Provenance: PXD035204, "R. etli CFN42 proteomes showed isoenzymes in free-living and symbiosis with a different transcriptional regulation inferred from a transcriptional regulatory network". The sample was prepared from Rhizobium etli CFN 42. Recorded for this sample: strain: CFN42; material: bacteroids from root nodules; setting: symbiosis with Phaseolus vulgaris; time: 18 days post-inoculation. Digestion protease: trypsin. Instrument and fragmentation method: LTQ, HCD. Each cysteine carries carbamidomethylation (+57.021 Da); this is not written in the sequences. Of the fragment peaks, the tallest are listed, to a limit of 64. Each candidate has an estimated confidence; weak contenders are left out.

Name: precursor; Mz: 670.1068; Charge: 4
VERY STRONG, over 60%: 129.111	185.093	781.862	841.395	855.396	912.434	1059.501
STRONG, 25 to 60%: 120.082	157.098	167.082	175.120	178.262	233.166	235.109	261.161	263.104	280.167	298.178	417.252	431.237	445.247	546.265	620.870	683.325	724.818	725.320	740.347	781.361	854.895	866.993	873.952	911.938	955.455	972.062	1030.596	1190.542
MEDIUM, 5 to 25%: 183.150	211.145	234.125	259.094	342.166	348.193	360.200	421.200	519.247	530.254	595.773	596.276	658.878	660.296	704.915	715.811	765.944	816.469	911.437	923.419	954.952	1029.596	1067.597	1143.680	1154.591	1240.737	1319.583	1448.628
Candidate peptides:
- DFVGSDNPLTTTILTEHLLQLGHR (confidence 90%)
Calculated mass: 2676.3871 Da; Intensity explained: 13%; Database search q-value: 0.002; Protein: Transcriptional regulator protein, LacI family (RHE_PF00305, Q2JYZ1); Position in protein: 154-177; Protein's organism: Rhizobium etli; Stretches of unproven order: D1-F2, V3-N7, P8-L9, T12-I13, L14-H23
Fragment annotation: Imm-F 120.082; y1 175.120; a2 235.109; b2 263.104; y11++ 658.878; y13++ 765.944; y14++ 816.469; y15++ 866.993; y17++ 972.062